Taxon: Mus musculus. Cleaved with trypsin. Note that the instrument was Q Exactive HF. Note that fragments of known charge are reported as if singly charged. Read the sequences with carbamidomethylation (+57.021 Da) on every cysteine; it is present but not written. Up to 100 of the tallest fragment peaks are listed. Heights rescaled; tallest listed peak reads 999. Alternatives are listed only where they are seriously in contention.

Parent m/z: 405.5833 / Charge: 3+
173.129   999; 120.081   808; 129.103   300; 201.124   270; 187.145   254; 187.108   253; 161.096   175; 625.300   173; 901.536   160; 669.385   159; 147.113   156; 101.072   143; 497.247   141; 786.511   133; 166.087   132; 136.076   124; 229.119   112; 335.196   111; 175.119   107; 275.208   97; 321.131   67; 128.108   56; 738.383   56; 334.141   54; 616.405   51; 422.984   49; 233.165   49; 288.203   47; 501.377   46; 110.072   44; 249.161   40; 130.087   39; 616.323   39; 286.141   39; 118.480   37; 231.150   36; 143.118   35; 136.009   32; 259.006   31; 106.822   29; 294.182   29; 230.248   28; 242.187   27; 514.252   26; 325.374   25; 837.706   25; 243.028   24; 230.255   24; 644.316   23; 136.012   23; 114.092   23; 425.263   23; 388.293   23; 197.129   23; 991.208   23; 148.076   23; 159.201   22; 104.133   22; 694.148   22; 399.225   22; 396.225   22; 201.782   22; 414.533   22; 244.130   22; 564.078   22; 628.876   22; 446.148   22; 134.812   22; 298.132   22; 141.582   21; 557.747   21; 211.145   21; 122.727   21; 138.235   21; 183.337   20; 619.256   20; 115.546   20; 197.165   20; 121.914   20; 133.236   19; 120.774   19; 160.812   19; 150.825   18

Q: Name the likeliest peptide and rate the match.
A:
* TVIDGLDLLKK, probability 99%

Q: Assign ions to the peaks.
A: a2 at 173.13, y1-H2O at 129.10, b2 at 201.12, y8 at 901.54, y1 at 147.11, y7 at 786.51, y2 at 275.21, y5 at 616.41, y4 at 501.38, y1-NH3 at 130.09, internal-IDG at 286.14, y3 at 388.29, internal-IDGL at 399.23